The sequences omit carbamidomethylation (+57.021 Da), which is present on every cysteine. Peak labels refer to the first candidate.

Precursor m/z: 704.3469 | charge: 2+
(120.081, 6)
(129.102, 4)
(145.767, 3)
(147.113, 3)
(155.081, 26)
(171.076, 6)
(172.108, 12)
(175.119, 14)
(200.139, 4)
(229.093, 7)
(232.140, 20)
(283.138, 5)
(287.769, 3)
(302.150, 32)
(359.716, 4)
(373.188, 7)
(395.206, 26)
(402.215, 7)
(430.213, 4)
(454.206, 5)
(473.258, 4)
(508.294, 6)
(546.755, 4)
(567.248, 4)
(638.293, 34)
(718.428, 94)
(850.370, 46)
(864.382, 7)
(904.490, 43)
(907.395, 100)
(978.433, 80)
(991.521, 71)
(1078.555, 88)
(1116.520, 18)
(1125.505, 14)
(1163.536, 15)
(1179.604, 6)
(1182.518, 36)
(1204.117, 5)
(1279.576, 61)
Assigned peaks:
718.428 y6
1078.555 y10
991.521 y9
904.490 y8
232.140 y2
175.119 y1
229.093 b3
508.294 y4
1179.604 y11
Best candidate: GGNTSSGEPLYIGR
Match confidence: very strong
Next best: none in contention
Theoretical neutral mass: 1406.6790 Da | Bond coverage: 8 of 13 | Source protein: Annexin A7-like (LOC113496489, A0A7E5VTR1) | Protein's organism: Trichoplusia ni | Observed mass: 1406.679 Da | Order not fixed by the main ion series: G1-N3, G7-E8, P9-L10, Y11-I12

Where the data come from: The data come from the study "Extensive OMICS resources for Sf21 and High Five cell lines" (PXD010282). Species listed for the study: Spodoptera frugiperda and Trichoplusia ni. Recorded for this sample: strain: High Five; material: cells; extract: tryptic peptides, high pH reversed-phase prefractionated; method: MaxQuant Andromeda peak list, HCD FTMS. enzyme=trypsin. Peaks come from MaxQuant's processed lists, in which most multiply charged fragments are given as 1+.